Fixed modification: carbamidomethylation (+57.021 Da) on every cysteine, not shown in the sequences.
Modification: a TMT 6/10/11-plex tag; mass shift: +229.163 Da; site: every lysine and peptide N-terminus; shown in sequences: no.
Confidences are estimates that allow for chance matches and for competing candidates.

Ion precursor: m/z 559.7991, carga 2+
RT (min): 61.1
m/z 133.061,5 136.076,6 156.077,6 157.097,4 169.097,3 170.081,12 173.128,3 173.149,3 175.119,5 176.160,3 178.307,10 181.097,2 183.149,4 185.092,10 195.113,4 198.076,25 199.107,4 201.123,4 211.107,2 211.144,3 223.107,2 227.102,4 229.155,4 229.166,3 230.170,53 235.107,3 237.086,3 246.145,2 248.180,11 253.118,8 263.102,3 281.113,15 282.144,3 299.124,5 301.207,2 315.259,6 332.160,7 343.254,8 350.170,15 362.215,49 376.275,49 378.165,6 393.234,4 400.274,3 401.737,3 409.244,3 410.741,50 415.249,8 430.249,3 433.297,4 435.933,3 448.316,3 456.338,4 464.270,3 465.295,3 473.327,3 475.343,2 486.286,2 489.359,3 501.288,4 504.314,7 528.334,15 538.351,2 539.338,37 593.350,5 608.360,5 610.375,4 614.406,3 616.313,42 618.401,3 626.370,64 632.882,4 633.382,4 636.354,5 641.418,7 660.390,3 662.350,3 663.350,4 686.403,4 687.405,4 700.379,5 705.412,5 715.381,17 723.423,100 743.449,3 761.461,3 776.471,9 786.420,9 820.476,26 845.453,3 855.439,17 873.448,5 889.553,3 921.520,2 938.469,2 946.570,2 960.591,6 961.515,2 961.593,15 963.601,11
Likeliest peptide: AEADVASLN
Certainty: very likely
Formula: C44[13C]4H80N11[15N]O18 | Theoretical neutral mass: 1117.5818 Da | Explained intensity: 17% | Cleavages seen: 8 of 8 | Residues whose order the peaks leave open: none
Peak identities: 230.170 whole tag; 616.313 b4; 715.381 b5; 855.439 b7-H2O; 786.420 b6; 873.448 b7; 133.061 y1; 501.288 b3; 430.249 b2; 845.453 a7; 246.145 y2; 301.207 b1

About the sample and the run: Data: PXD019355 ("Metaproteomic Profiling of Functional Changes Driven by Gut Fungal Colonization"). The biological material was derived from Mus musculus. Conditions of this sample: material: jejunal tissue. Digestion protease: trypsin. Spectra were recorded on Orbitrap Fusion Lumos using HCD fragmentation.